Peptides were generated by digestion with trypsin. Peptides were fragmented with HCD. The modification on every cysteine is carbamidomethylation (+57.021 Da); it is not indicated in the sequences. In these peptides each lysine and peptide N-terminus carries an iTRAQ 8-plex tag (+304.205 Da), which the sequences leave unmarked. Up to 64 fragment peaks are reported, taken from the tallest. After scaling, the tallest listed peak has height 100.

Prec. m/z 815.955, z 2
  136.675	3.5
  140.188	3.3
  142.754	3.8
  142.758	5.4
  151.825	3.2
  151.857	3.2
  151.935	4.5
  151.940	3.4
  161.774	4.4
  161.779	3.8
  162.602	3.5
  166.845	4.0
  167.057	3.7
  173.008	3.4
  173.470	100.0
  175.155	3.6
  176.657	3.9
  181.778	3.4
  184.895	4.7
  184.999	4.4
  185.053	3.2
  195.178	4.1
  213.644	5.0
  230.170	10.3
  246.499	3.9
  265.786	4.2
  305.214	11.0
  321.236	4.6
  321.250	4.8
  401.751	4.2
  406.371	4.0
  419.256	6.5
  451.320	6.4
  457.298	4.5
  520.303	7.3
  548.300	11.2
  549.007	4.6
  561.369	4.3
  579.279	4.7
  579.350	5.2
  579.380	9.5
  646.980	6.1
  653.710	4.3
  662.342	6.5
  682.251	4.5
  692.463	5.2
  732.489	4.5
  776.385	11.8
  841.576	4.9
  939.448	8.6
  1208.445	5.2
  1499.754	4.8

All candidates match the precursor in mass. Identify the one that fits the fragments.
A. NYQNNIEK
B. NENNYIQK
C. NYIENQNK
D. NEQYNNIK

B: NENNYIQK. Matching b and y ions: 2 for A, 8 for B, 2 for C and 3 for D.

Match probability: 99%
Matched peaks:
- 451.320: y(1)
- 579.380: y(2)
- 692.463: y(3)
- 419.256: b(1)
- 548.300: b(2)
- 662.342: b(3)
- 776.385: b(4)
- 939.448: b(5)
- 561.369: y(2)-18
- 520.303: a(2)
- 305.214: cleaved tag